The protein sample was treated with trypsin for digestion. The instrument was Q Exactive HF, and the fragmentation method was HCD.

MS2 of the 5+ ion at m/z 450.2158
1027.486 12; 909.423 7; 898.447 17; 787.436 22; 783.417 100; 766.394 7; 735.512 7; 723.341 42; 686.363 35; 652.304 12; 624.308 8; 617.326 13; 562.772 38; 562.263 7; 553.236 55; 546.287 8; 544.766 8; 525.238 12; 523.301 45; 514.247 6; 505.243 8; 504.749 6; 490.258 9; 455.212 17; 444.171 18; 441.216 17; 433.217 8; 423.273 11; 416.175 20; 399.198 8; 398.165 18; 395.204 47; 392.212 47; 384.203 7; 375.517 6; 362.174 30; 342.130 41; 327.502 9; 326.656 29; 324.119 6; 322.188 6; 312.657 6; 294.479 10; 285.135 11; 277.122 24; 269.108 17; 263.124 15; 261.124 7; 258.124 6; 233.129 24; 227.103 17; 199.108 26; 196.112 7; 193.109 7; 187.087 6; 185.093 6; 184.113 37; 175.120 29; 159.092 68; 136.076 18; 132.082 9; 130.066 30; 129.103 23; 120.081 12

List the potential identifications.
  HMFHVAWVDPEDPYKGYR (99%)

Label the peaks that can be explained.
immonium F: 120.081
immonium Y: 136.076
immonium W: 159.092
y1: 175.120
internal PE-CO: 199.108
internal PE: 227.103
internal PY-CO: 233.129
internal AW: 258.124
internal PY: 261.124
b2: 269.108
b4++: 277.122
internal FH: 285.135
internal DPE-H2O: 324.119
b5++: 326.656
internal DPE: 342.130
b6++: 362.174
y9+++: 375.517
internal FHV: 384.203
y6++: 392.212
y3: 395.204
b3-H2O: 398.165
b3: 416.175
y7-NH3++: 441.216
b7++: 455.212
b8++: 504.749
y8-H2O++: 505.243
y8++: 514.247
y4: 523.301
a4: 525.238
b4: 553.236
b9++: 562.263
y9++: 562.772
a5: 624.308
b5: 652.304
y5: 686.363
b6: 723.341
y6-NH3: 766.394
y6: 783.417
y7: 898.447
b7: 909.423
y8: 1027.486

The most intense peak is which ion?
m/z 783.417, ion y6, the last 6 residues (PYKGYR), charge 1+.

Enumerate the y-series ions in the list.
y1, y3, y4, y5, y6, y7, y8 and y9.

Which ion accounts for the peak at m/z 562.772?
The ion observed at m/z 562.772 is y9++. It represents the last 9 residues (PEDPYKGYR), charge 2+.